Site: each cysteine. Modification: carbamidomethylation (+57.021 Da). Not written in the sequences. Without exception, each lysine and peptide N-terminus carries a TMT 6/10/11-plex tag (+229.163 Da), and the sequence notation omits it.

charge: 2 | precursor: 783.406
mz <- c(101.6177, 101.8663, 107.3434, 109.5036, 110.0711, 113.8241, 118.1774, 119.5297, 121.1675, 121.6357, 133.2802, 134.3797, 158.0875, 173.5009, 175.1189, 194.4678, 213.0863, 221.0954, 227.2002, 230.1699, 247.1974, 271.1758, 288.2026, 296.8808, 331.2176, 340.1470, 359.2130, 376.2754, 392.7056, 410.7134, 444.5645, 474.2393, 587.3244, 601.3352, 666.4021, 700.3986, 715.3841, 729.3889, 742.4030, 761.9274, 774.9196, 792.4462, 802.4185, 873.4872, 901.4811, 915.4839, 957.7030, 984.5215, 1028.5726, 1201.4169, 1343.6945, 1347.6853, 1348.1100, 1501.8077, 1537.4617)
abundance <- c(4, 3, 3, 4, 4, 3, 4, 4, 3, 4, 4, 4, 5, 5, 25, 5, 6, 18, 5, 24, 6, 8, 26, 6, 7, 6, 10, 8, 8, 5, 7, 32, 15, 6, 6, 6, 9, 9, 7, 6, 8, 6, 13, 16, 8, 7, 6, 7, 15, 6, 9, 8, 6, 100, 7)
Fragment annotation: 175.1189 is y1 +R, 288.2026 is y2 +I, 359.2130 is b1 +E, 474.2393 is b2 +D, 587.3244 is b3 +I, 715.3841 is b4 +Q, 802.4185 is b5 +S, 901.4811 is b6 +V, 271.1758 is y2-NH3, 700.3986 is y6-CH4SO, 915.4839 is y8-CH4SO, 1028.5726 is y9-CH4SO, 984.5215 is b7-CH4SO, 331.2176 is a1, 873.4872 is a6, 230.1699 is intact tag
Candidates, best first:
  EDIQSVM[Oxidation]TEIR, 99%
Molecular formula: C62[13C]4H113N16[15N]O24S; Protein match: Coatomer subunit beta (COPB1, P53618); Position in protein: 470-480; Organism: Homo sapiens; Measured neutral mass: 1564.797 Da; Order taken from the database: M7-E9

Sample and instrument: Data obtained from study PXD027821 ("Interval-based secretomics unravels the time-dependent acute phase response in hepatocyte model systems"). Species sampled: Homo sapiens. Sample details: material: secretome (cell culture supernatant). Enzymatic digestion was performed using trypsin. The instrument used was Q Exactive.